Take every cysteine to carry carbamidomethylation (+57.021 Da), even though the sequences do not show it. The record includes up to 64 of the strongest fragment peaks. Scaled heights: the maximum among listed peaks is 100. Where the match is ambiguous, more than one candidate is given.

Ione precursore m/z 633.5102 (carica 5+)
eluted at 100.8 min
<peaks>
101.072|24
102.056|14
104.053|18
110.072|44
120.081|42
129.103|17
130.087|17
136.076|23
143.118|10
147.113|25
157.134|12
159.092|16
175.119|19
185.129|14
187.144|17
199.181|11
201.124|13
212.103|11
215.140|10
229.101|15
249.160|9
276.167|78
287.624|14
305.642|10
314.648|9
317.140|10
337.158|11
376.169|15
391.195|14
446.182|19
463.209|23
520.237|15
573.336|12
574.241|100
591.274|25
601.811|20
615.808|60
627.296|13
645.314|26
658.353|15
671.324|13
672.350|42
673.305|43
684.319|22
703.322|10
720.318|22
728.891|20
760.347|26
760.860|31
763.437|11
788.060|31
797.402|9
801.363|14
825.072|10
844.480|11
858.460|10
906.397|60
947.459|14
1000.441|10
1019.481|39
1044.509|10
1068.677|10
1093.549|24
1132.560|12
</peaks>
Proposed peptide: RCEQVQPGYFRPFLDHLIWEAEDTR at M+1 (prob. 0.90)
Molecular formula: C142H208N40O41S
Calculated monoisotopic mass: 3161.5141 Da
Backbone bonds with an ion: 15 of 24
Protein match: Laminin subunit beta-2 (LAMB2, P55268)
Location: 551-575
Measured neutral mass: 3162.515 Da (M+1 peak)
Order taken from the database: R1-C2, P7-D15
What each peak is: imm Q 101.072, imm E 102.056, imm H 110.072, imm F 120.081, imm Y 136.076, imm W 159.092, y1 175.119, y2 276.167, b4^2 287.624, b2 317.140, b5^2 337.158, y3 391.195, b3 446.182, y4 520.237, b4 574.241, y5 591.274, a5 645.314, b5 673.305, y11-NH3^2 684.319, y6 720.318, y19^3 788.060, b6 801.363, y7 906.397, b15^2 947.459, y8 1019.481, y9 1132.560

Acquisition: Biological source: Homo sapiens. Recorded for this sample: material: bladder tissue; method: LC-MS/MS, Q Exactive HF. Proteins were digested with trypsin. Fragmentation was carried out by HCD.